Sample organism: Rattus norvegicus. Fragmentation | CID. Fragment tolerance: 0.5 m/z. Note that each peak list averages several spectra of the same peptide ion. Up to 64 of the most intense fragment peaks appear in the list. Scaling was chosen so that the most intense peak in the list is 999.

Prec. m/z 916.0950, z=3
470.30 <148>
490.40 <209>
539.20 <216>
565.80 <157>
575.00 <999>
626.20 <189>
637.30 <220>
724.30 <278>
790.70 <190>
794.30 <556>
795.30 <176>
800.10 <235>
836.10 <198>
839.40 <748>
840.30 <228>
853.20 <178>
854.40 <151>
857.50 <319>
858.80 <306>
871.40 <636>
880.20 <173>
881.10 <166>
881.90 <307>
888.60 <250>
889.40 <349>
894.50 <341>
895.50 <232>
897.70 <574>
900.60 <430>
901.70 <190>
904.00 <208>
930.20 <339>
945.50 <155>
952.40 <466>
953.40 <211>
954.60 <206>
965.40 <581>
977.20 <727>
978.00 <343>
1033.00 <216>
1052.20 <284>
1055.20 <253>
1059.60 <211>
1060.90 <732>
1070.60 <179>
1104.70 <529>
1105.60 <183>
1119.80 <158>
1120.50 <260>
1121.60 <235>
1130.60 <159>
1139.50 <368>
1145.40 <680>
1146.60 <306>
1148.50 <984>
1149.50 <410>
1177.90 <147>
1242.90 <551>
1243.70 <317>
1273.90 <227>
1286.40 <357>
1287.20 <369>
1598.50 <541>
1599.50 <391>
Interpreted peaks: 637.30 = y5, 724.30 = y6, 839.40 = y7, 952.40 = y8, 1148.50 = y10, 871.40 = y15^2+, 977.20 = y17^2+, 1060.90 = y19^2+, 1104.70 = y20^2+, 539.20 = b4, 626.20 = b5, 794.30 = b7, 1120.50 = b10, 1598.50 = b14, 800.10 = b14^2+, 897.70 = b16^2+, 1242.90 = b22^2+, 1286.40 = b23^2+, 1130.60 = y10-H2O, 790.70 = b14-H2O^2+, 945.50 = b17-H2O^2+, 1177.90 = y21^2+ or b21-H2O^2+, 795.30 = b7 iso1, 840.30 = y7 iso1, 953.40 = y8 iso1, 1149.50 = y10 iso1, 1599.50 = b14 iso1
Candidate sequences:
  MLFFSPAPDNFDSEPVLDSFDLSR, 0.99
PTMs: none
Formula: C125H180N28O40S
Monoisotopic mass: 2745.2632 Da
Matched intensity: 50%
Cleavages seen: 12 of 23
Stretches of unproven order: M1-F4, P6-A7, P8-D9, F11-E14, P15-V16, F20-L22